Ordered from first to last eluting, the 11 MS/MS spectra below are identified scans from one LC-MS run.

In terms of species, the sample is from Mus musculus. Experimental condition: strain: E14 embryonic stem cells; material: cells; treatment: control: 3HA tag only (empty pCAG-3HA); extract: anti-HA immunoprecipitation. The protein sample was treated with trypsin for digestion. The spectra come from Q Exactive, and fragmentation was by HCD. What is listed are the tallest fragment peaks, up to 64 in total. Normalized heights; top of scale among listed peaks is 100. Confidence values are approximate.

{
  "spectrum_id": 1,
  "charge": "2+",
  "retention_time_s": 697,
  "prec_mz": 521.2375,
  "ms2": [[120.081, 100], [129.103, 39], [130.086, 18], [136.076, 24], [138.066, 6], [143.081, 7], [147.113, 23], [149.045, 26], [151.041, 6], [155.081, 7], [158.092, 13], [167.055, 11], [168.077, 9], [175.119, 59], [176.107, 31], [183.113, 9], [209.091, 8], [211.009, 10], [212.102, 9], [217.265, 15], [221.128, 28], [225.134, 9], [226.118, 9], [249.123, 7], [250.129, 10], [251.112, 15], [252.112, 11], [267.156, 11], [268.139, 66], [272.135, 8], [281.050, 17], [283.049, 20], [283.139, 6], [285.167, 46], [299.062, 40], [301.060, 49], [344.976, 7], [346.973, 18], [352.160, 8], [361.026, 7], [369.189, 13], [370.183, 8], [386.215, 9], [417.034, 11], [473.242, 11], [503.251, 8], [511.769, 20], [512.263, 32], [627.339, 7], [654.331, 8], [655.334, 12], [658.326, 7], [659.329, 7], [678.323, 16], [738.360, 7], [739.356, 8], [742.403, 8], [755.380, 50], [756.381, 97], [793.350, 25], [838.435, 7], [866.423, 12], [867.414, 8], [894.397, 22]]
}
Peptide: FTDDRVC[+58.0055]K (good, 90%)
Organism: Mus musculus
Matched peaks:
120.081 → immonium F
129.103 → y1-H2O+
221.128 → a2+
793.350 → y6+
147.113 → y1+
894.397 → y7+
130.086 → y1-NH3+
678.323 → y5+
249.123 → b2+

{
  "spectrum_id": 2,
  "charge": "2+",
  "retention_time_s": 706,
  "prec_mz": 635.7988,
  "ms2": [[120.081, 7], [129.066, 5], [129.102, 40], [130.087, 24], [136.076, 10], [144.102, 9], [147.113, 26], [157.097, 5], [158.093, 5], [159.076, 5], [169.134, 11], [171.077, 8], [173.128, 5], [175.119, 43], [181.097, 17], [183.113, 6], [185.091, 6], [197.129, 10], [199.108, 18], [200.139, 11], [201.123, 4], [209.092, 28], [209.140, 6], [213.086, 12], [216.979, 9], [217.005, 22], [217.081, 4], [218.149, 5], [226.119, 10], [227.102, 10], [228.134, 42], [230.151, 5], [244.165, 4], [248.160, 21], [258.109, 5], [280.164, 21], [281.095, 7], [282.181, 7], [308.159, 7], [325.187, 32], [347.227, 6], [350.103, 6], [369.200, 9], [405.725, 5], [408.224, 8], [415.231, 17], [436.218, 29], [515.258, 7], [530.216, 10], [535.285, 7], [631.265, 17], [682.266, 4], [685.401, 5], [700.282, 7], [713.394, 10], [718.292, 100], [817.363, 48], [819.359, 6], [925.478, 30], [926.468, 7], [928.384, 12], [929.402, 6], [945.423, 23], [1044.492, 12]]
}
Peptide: EPVQVSTC[+58.0055]GHR (good, 90%)
Organism: Mus musculus
Matched peaks:
718.292 → y6+
817.363 → y7+
175.119 → y1+
228.134 → internal-VQ
325.187 → internal-PVQ
436.218 → b4-H2O+
209.092 → b2-H2O+
945.423 → y8+
199.108 → a2+
631.265 → y5+
1044.492 → y9+
200.139 → internal-VQ-CO
169.134 → internal-PV-CO
530.216 → y4+
227.102 → b2+
197.129 → internal-PV
369.200 → y3+
700.282 → y6-H2O+
308.159 → b3-H2O+
535.285 → b5-H2O+
350.103 → internal-STC[+58.0055]
158.093 → y1-NH3+

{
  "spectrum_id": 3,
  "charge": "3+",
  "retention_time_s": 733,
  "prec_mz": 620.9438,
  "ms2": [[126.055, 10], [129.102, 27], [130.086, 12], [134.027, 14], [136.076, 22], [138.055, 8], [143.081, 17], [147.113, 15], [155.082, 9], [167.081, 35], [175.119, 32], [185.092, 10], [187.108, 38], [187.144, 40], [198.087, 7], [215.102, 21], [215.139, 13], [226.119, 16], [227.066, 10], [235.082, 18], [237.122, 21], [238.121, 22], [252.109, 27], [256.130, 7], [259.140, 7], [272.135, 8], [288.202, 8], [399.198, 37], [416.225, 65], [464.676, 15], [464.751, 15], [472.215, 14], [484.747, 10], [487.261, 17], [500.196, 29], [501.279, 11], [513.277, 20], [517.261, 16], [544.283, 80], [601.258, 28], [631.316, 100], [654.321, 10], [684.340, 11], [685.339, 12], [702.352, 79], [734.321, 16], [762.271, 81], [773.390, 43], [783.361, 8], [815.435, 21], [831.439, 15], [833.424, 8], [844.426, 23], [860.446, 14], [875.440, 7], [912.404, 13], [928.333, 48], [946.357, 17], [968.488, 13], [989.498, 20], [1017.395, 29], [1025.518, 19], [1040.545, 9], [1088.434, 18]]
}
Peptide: RAEDEC[+58.0055]PSAAAASGAPGSR (good, 90%)
Organism: Mus musculus
Matched peaks:
631.316 → y7+
762.271 → b6+
544.283 → y6+
702.352 → y8+
416.225 → y4+
773.390 → y9+
399.198 → y4-NH3+
167.081 → internal-PS-H2O
175.119 → y1+
1017.395 → b9+
500.196 → b9-H2O++
601.258 → b5+
844.426 → y10+
238.121 → internal-PSA-H2O
1088.434 → b10+
487.261 → y5+
946.357 → b8+
143.081 → internal-AA
226.119 → internal-GAP
464.676 → b8-H2O++
472.215 → b4+
684.340 → y8-H2O+
185.092 → internal-PS
155.082 → internal-PG
256.130 → internal-PSA

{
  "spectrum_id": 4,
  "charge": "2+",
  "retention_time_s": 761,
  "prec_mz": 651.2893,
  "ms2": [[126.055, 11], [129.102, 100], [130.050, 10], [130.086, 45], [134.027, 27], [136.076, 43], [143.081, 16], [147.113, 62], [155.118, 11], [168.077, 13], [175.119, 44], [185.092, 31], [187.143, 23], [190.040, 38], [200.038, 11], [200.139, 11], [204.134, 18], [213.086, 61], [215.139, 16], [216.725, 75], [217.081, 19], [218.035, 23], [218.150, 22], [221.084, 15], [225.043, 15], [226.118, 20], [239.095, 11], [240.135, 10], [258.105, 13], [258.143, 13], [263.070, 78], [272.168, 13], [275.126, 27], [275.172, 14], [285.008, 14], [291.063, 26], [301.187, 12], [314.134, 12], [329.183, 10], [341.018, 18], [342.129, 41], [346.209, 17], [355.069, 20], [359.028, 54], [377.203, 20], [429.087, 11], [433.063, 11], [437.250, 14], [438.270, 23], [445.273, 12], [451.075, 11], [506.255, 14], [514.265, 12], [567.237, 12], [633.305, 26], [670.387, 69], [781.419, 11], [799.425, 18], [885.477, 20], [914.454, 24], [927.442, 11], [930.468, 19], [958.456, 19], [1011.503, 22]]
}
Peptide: C[+58.0055]EPDEPQVQAK (good, 90%)
Organism: Mus musculus
Matched peaks:
129.102 → y1-H2O+
263.070 → a2+
670.387 → y6+
147.113 → y1+
130.086 → y1-NH3+
342.129 → internal-EPD
134.027 → a1+
291.063 → b2+
914.454 → y8+
218.150 → y2+
1011.503 → y9+
799.425 → y7+
346.209 → y3+
506.255 → y9++
567.237 → internal-PDEPQ
445.273 → y4+
200.139 → y2-H2O+
781.419 → y7-H2O+
329.183 → y3-NH3+

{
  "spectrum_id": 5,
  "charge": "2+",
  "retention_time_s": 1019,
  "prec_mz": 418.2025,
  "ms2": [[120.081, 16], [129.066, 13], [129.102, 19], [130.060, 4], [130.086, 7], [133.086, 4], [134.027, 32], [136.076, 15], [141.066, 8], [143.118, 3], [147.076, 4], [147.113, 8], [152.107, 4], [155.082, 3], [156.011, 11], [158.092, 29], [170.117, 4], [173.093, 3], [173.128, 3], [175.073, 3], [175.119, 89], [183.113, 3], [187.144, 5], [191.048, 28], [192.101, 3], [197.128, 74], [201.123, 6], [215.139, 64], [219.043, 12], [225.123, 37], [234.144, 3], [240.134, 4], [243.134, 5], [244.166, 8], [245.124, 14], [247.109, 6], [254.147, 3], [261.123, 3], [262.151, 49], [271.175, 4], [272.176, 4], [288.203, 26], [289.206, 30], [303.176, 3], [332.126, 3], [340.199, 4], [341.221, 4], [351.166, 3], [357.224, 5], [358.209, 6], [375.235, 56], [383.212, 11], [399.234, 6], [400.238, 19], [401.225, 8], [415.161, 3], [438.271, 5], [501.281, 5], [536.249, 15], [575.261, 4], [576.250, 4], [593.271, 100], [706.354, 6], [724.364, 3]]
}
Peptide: ELGC[+58.0055]LSR (good, 90%)
Organism: Mus musculus
Matched peaks:
593.271 → y5+
175.119 → y1+
215.139 → a2+
375.235 → y3+
262.151 → y2+
225.123 → b2-H2O+
158.092 → y1-NH3+
191.048 → internal-GC[+58.0055]-CO
536.249 → y4+
245.124 → y2-NH3+
219.043 → internal-GC[+58.0055]
706.354 → y6+
201.123 → internal-LS
358.209 → y3-NH3+
243.134 → b2+
357.224 → y3-H2O+
576.250 → y5-NH3+
575.261 → y5-H2O+
332.126 → internal-LGC[+58.0055]
173.128 → internal-LS-CO
183.113 → internal-LS-H2O

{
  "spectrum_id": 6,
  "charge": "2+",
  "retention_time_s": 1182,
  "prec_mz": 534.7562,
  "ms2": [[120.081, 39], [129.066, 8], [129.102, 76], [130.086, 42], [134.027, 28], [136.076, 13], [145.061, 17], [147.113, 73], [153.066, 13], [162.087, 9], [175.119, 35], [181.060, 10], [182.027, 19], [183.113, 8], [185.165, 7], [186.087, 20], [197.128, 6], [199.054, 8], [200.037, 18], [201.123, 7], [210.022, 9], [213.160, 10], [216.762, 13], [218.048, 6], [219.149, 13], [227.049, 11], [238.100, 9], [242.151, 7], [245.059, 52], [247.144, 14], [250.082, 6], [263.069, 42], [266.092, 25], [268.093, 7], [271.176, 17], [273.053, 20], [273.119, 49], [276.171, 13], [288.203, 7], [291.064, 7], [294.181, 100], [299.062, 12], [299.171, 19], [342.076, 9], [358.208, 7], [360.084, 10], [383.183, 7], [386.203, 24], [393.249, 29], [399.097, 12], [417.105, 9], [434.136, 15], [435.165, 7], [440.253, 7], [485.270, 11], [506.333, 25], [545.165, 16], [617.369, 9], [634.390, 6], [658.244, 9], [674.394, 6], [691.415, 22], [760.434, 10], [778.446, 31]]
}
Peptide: EC[+58.0055]SGQLVFK (good, 90%)
Organism: Mus musculus
Matched peaks:
294.181 → y2+
129.102 → y1-H2O+
147.113 → y1+
273.119 → internal-SGQ
263.069 → a2+
130.086 → y1-NH3+
120.081 → immonium F
778.446 → y7+
393.249 → y3+
506.333 → y4+
386.203 → internal-SGQL
691.415 → y6+
186.087 → internal-GQ
273.053 → b2-H2O+
299.171 → internal-GQL
145.061 → internal-SG
545.165 → b5-H2O+
434.136 → internal-C[+58.0055]SGQ
247.144 → internal-VF
276.171 → y2-H2O+
219.149 → internal-VF-CO
760.434 → y7-H2O+
213.160 → internal-LV
360.084 → b3-H2O+
658.244 → b6-H2O+
417.105 → b4-H2O+
617.369 → y5-NH3+
185.165 → internal-LV-CO
291.064 → b2+
242.151 → internal-QL
634.390 → y5+

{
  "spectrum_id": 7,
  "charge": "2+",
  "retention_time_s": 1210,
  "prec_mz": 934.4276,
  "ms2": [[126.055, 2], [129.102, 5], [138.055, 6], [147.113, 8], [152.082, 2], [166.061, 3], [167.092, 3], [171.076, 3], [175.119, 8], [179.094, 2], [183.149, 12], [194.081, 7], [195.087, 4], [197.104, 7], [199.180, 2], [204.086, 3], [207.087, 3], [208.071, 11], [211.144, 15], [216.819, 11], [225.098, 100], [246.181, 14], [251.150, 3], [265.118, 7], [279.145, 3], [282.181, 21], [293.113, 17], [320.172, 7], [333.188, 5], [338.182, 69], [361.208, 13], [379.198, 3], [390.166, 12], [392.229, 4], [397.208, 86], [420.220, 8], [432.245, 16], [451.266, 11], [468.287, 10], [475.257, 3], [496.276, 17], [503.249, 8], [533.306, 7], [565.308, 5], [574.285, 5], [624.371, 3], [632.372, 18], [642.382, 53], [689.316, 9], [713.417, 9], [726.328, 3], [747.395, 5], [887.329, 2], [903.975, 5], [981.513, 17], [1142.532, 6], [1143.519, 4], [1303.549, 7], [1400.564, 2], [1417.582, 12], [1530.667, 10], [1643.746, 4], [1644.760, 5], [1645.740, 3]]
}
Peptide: SHLLNC[+58.0055]C[+58.0055]PHDVLSGTR (good, 90%)
Organism: Mus musculus
Matched peaks:
225.098 → b2+
338.182 → b3+
632.372 → y6+
981.513 → y9+
1417.582 → y12+
451.266 → b4+
1530.667 → y13+
175.119 → y1+
420.220 → y4+
320.172 → b3-H2O+
533.306 → y5+
197.104 → a2+
1303.549 → y11+
1142.532 → y10+
565.308 → b5+
747.395 → y7+
1644.760 → y14+ isotope
333.188 → y3+
1643.746 → y14+
207.087 → b2-H2O+
251.150 → internal-HL
726.328 → b6+
1400.564 → y12-NH3+

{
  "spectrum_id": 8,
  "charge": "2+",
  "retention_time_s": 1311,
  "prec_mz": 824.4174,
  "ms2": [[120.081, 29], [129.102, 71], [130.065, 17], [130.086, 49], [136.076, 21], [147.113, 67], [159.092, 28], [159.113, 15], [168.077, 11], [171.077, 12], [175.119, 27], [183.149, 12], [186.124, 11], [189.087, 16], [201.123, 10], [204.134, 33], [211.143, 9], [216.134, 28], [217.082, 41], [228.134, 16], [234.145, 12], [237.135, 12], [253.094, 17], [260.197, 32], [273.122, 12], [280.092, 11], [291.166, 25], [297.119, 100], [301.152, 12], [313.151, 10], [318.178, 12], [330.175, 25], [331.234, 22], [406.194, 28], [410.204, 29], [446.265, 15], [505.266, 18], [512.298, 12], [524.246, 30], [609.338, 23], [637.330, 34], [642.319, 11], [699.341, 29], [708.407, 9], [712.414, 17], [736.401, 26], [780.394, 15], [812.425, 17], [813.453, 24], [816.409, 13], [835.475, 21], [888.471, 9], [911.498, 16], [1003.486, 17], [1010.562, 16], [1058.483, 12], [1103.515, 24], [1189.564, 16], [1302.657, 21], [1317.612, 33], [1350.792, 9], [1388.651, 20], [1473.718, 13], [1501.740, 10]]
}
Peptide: RQVQSLTC[+58.0055]EVDALK (good, 90%)
Organism: Mus musculus
Matched peaks:
129.102 → y1-H2O+
147.113 → y1+
130.086 → y1-NH3+
1317.612 → b11+
260.197 → y2+
813.453 → b7+
1103.515 → b9+
331.234 → y3+
1388.651 → b12+
712.414 → b6+
446.265 → y4+
1473.718 → y13-H2O+
512.298 → b4+
1501.740 → b13+

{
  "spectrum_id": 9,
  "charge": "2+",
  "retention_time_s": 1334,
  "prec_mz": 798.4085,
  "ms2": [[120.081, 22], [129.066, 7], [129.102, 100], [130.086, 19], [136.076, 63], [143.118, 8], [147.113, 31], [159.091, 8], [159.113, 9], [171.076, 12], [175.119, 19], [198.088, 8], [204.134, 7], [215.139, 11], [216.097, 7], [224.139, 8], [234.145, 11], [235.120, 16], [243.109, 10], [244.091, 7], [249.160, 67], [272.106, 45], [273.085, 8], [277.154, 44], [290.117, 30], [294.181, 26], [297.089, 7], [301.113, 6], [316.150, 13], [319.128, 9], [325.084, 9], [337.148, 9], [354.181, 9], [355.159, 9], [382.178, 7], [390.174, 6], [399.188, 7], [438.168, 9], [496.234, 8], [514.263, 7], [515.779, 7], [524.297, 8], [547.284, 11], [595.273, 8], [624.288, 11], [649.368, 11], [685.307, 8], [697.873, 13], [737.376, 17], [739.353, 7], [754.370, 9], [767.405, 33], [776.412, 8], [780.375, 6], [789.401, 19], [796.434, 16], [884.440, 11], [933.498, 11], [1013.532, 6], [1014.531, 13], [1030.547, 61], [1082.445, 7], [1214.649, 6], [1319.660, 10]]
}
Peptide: IYC[+58.0055]KPHFNQLFK (good, 90%)
Organism: Mus musculus
Matched peaks:
129.102 → y1-H2O+
249.160 → a2+
136.076 → immonium Y
1030.547 → y8+
277.154 → b2+
147.113 → y1+
290.117 → internal-C[+58.0055]K
294.181 → y2+
120.081 → immonium F
130.086 → y1-NH3+
789.401 → precursor-H2O++
737.376 → internal-PHFNQL
235.120 → internal-PH
796.434 → y6+
624.288 → internal-PHFNQ
933.498 → y7+
649.368 → y5+
243.109 → internal-NQ
1319.660 → y10+
438.168 → b3+
325.084 → internal-YC[+58.0055]
595.273 → b9++
297.089 → internal-YC[+58.0055]-CO
515.779 → y8++
1013.532 → y8-NH3+

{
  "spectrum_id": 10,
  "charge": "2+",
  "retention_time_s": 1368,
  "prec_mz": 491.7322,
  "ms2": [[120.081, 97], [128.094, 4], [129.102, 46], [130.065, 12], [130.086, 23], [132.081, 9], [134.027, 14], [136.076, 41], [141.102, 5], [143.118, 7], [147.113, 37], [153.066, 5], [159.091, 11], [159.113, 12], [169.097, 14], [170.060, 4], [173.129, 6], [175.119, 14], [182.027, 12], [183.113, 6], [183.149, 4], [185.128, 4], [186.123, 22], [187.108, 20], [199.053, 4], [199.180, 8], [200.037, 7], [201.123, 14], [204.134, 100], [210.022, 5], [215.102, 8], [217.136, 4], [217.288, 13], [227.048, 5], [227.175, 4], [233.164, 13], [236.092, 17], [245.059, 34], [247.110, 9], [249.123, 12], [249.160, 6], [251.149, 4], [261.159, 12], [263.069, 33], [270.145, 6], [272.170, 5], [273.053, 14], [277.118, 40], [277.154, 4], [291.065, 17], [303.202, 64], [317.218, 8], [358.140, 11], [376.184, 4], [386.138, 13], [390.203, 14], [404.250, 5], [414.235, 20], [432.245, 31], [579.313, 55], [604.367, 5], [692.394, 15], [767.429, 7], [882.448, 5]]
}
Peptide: EC[+58.0055]IFEVGK (good, 90%)
Organism: Mus musculus
Matched peaks:
204.134 → y2+
120.081 → immonium F
303.202 → y3+
579.313 → y5+
129.102 → y1-H2O+
277.118 → internal-FE
147.113 → y1+
263.069 → a2+
432.245 → y4+
130.086 → y1-NH3+
186.123 → y2-H2O+
187.108 → y2-NH3+
414.235 → y4-H2O+
291.065 → b2+
692.394 → y6+
273.053 → b2-H2O+
390.203 → internal-IFE
386.138 → b3-H2O+
233.164 → internal-IF-CO
261.159 → internal-IF
249.123 → internal-FE-CO
376.184 → internal-FEV

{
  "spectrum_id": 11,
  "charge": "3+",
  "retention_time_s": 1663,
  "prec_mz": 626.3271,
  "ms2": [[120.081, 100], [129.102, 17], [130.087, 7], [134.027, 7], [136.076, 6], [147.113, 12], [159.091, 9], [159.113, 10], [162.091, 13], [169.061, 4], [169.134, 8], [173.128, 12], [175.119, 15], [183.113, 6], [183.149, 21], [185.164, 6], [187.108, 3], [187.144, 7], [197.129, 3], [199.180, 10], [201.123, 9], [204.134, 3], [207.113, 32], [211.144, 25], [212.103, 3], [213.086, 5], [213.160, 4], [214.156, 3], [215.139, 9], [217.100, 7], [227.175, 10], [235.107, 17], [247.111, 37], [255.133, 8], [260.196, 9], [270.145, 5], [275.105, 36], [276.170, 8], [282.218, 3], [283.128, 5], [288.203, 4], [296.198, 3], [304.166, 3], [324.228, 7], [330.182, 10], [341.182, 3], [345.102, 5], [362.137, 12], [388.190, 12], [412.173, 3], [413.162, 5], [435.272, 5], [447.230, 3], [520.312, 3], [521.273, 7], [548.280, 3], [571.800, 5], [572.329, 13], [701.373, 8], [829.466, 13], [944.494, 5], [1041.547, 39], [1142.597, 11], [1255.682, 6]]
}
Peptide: FSLC[+58.0055]ILTPDKEHFIR (good, 90%)
Matched peaks:
120.081 → immonium F
1041.547 → y8+
247.111 → internal-LC[+58.0055]-CO
275.105 → internal-LC[+58.0055]
207.113 → a2+
235.107 → b2+
175.119 → y1+
572.329 → y4+
829.466 → y6+
173.128 → internal-SL-CO
362.137 → internal-SLC[+58.0055]
388.190 → internal-LC[+58.0055]I
1142.597 → y9+
330.182 → b3-H2O+
199.180 → internal-IL-CO
227.175 → internal-IL
215.139 → internal-LT
201.123 → internal-SL
701.373 → y5+
217.100 → b2-H2O+
521.273 → y8++
187.144 → internal-LT-CO
1255.682 → y10+
183.113 → internal-SL-H2O
571.800 → y9++
944.494 → y7+
435.272 → y3+
213.086 → internal-PD
288.203 → y2+
341.182 → internal-PDK
197.129 → internal-LT-H2O